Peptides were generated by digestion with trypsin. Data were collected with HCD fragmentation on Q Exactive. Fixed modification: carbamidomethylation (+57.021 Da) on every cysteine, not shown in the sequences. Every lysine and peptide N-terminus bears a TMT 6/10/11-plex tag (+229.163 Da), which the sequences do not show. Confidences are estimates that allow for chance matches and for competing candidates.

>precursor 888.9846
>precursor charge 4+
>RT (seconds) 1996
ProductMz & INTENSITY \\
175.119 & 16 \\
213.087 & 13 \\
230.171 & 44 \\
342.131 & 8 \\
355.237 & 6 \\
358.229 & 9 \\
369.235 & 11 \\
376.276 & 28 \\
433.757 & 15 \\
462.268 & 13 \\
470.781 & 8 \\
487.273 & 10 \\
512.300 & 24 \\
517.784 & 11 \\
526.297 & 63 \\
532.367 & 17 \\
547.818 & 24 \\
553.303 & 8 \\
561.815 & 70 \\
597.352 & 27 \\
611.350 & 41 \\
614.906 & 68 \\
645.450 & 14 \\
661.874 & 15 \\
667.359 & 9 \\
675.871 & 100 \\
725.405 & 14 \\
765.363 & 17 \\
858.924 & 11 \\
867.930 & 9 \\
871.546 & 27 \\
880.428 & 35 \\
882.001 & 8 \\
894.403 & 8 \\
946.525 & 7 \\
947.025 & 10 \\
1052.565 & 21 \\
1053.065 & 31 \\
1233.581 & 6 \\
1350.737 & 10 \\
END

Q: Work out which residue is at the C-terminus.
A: That is lysine (K).

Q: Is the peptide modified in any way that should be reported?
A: No.

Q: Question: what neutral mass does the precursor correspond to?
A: 3551.909 Da, from (m/z − 1.00728) × 4.

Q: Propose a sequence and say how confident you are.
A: RTLHEGQAVEVPDESSSSADKPELGVK
Certainty: high
Next best: nothing close

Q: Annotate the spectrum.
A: 376.276 = y(1) +K, 532.367 = y(3) +GV, 645.450 = y(4) +L, 871.546 = y(6) +PE, 614.906 = y(7)^2+ +K, 882.001 = y(13)^2+, 946.525 = y(14)^2+ +E, 1052.565 = y(16)^2+ +PD, 369.235 = b(4)^2+, 433.757 = b(5)^2+ +E, 462.268 = b(6)^2+ +G, 526.297 = b(7)^2+ +Q, 561.815 = b(8)^2+ +A, 611.350 = b(9)^2+ +V, 1350.737 = b(10) +E, 675.871 = b(10)^2+, 725.405 = b(11)^2+ +V, 517.784 = b(7)-NH3^2+, 553.303 = b(8)-NH3^2+, 667.359 = b(10)-NH3^2+, 213.087 = int. PD, 342.131 = int. PDE, 230.171 = intact tag, 947.025 = y(14)^2+ 13C, 1053.065 = y(16)^2+ 13C

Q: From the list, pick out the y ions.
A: y1, y3, y4, y6, y7, y13, y14 and y16.

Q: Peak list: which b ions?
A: b4, b5, b6, b7, b8, b9, b10 and b11.